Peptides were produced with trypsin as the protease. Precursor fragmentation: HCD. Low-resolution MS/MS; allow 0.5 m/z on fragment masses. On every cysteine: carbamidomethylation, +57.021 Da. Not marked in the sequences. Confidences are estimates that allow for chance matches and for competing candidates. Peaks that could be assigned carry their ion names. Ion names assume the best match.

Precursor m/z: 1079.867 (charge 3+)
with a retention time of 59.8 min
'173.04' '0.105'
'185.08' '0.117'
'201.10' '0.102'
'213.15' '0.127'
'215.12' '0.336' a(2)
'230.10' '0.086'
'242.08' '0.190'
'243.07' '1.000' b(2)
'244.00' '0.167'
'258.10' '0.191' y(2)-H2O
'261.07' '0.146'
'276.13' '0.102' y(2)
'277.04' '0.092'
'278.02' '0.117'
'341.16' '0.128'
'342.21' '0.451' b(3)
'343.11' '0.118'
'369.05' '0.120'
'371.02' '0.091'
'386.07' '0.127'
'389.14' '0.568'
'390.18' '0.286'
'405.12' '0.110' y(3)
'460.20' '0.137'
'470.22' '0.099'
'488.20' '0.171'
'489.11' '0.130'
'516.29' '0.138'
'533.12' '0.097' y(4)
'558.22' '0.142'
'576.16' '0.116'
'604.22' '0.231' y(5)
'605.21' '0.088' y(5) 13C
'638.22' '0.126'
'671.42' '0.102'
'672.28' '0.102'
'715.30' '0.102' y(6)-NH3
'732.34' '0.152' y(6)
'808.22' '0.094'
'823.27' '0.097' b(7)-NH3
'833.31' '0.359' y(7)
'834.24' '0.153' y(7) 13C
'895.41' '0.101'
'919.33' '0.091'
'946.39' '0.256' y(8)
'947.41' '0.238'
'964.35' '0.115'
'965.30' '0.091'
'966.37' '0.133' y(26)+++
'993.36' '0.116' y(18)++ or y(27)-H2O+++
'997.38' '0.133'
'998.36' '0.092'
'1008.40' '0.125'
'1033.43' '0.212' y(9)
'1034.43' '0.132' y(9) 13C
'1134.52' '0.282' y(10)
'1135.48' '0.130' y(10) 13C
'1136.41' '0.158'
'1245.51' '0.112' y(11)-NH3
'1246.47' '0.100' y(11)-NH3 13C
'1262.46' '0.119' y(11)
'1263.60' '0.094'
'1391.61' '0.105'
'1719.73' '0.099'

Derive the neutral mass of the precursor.
3236.579 Da, i.e. (m/z − 1.00728) × 3.

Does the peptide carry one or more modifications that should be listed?
No, there is none to report.

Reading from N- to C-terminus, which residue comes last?
Lysine, i.e. K.

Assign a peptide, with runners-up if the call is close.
{"LEVLQEQLQTAHEAQEGAQTSLTQAQEEK": "very high"}

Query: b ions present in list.
b2 and b3.

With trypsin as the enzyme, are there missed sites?
No missed cleavages.

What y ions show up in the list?
y2, y3, y4, y5, y6, y7, y8, y9, y10, y11 and y26.